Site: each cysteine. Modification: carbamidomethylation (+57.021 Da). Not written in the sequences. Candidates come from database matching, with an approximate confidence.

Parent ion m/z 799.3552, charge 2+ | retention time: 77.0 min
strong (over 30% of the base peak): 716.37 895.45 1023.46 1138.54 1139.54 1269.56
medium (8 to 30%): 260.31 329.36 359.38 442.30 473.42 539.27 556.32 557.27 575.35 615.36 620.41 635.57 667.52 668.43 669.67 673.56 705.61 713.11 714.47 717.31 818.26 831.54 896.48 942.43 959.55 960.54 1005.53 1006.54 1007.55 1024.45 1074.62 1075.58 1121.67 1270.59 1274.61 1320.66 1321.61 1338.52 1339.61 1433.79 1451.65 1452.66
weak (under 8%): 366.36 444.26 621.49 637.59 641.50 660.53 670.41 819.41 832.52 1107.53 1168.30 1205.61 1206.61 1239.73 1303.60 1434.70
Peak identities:
y2 +LK: 260.31
y3 +V: 359.38
y4 +N: 473.42
y5 +M(+15.99): 620.41
y7 +DC: 895.45
y8 +Q: 1023.46
y9 +D: 1138.54
y10 +M: 1269.56
y10^2: 635.57
y12^2 +GT: 714.47
b4: 329.36
b6 +MD: 575.35
b8 +QD: 818.26
b12: 1338.52
b13 +L: 1451.65
y8-H2O: 1005.53
b5-H2O: 442.30
b6-H2O: 557.27
b10-H2O: 1107.53
y5 iso1: 621.49
b8 iso1: 819.41
y7 iso1: 896.48
y8 iso1: 1024.45
y9 iso1: 1139.54
y10 iso1: 1270.59
b12 iso1: 1339.61
b13 iso1: 1452.66
Peptide candidates:
#1 LGGTMDQDCM(+15.99)NVLK (prob. 99%)
PTMs: oxidation on M10; Precursor error: +0.8 ppm; Cleavages seen: 11 of 13; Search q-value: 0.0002; Neutral mass: 1596.696 Da; Order not shown by the fragments: L1-G2, G3-T4

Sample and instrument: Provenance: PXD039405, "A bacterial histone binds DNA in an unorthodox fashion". Experimental condition: organism: Bdellovibrio bacteriovorus; material: cells; extract: sucrose gradient top fraction (soluble cytosolic proteins); method: LTQ Orbitrap Velos, CID, 120 min stepped gradient. enzyme=trypsin. Peptides were fragmented with CID. Fragment masses are of low resolution, good to about 0.5 m/z.